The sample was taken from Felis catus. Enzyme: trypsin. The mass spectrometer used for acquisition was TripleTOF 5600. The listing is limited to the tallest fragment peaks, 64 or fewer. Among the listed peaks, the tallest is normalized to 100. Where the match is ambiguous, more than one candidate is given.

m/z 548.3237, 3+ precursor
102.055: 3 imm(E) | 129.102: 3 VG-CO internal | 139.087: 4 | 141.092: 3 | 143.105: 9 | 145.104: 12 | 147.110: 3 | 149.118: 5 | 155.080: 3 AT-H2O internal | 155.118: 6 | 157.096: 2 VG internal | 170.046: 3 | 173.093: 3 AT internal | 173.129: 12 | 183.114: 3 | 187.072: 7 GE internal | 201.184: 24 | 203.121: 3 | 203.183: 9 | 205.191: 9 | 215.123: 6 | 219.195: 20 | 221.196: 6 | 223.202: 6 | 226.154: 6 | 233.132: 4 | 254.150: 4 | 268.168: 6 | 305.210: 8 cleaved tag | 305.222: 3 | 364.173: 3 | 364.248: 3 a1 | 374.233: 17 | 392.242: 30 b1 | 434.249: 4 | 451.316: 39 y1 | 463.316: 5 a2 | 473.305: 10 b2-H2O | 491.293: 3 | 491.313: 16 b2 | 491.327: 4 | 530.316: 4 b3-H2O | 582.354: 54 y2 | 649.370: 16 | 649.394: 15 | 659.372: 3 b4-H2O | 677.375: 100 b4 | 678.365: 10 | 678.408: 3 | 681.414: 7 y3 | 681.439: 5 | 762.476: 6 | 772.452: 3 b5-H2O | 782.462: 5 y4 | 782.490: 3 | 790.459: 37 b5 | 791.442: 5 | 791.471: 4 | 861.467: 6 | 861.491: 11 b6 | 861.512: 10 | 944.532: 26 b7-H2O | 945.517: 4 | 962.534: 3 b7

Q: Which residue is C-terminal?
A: It is lysine (K).

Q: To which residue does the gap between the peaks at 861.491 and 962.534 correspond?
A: The gap is 101.043, which matches threonine (T), residue mass 101.048.

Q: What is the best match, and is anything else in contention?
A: (+304.21)-SVGELATVMK(+304.21)
Chance of being right: 99%

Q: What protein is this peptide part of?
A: Myeloperoxidase (MPO, A0ABI7ZAM4), residues 588 to 597 (other genes whose proteins hold it: 1).

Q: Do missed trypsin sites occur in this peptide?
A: The peptide contains none.

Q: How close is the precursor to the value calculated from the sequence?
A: Since the calculated m/z is 548.3268, the error works out to -5.6 ppm.